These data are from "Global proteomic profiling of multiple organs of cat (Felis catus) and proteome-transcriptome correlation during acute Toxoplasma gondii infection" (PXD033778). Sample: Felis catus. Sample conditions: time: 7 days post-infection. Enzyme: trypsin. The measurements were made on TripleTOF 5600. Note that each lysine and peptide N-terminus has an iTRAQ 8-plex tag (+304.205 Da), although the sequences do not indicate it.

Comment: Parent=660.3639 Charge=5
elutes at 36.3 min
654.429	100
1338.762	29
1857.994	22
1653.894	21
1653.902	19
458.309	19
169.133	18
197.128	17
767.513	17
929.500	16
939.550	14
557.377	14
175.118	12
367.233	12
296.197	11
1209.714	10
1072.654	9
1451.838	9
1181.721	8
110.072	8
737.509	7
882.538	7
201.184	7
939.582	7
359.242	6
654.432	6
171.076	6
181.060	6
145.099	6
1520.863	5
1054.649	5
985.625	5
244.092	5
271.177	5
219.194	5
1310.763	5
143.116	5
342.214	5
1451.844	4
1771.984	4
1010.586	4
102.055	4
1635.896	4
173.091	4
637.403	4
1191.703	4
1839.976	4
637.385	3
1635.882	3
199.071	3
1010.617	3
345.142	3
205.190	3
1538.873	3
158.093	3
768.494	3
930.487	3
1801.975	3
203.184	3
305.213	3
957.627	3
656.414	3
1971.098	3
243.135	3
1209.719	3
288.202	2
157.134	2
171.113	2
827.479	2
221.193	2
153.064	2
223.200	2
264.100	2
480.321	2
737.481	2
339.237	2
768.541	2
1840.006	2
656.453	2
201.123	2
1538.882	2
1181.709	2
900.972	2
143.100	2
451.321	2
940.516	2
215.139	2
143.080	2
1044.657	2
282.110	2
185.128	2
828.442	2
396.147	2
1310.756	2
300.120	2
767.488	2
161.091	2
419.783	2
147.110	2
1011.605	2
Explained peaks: 102.055 (immonium E) | 110.072 (immonium H) | 157.134 (internal AI-CO) | 158.093 (y1-NH3+) | 169.133 (internal PV-CO) | 171.113 (internal GL) | 173.091 (internal TA) | 175.118 (y1+) | 185.128 (internal AI) | 197.128 (internal PV) | 201.123 (internal LS) | 215.139 (internal EL-CO) | 243.135 (internal EL) | 244.092 (internal AGD) | 271.177 (y2-NH3+) | 288.202 (y2+) | 296.197 (internal PVV) | 305.213 (whole tag) | 342.214 (y3-NH3+) | 345.142 (internal TAGD) | 359.242 (y3+) | 367.233 (internal PVVA) | 419.783 (b2++) | 458.309 (y4+) | 480.321 (internal PVVAI) | 557.377 (y5+) | 637.403 (y6-NH3+) | 654.429 (y6+) | 737.509 (b1+) | 767.513 (y7+) | 882.538 (y8+) | 929.500 (b11++) | 939.550 (y9+) | 957.627 (a3+) | 985.625 (b3+) | 1010.586 (y10+) | 1054.649 (b4-H2O+) | 1072.654 (b4+) | 1181.721 (a5+) | 1191.703 (b5-H2O+) | 1209.719 (b5+) | 1310.763 (a6+) | 1338.762 (b6+) | 1451.844 (b7+) | 1520.863 (b8-H2O+) | 1538.882 (b8+) | 1635.896 (b9-H2O+) | 1653.902 (b9+) | 1839.976 (b11-H2O+) | 1857.994 (b11+) | 1971.098 (b12+)
Best hit: KTFSHELSDFGLESTAGDIPVVAIR
Conf.: 0.99
PTMs: only the fixed ones
Chemical formula: C134[13C]14H237N37[15N]2O45
Theoretical neutral mass: 3296.7866 Da
Precursor mass error: -1.1 ppm
Backbone bonds with an ion: 21 of 24
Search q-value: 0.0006
Protein match: Protein disulfide-isomerase (PDIA3, A0ABI8ACP4)
Protein positions: 305-329
Taxon: Felis catus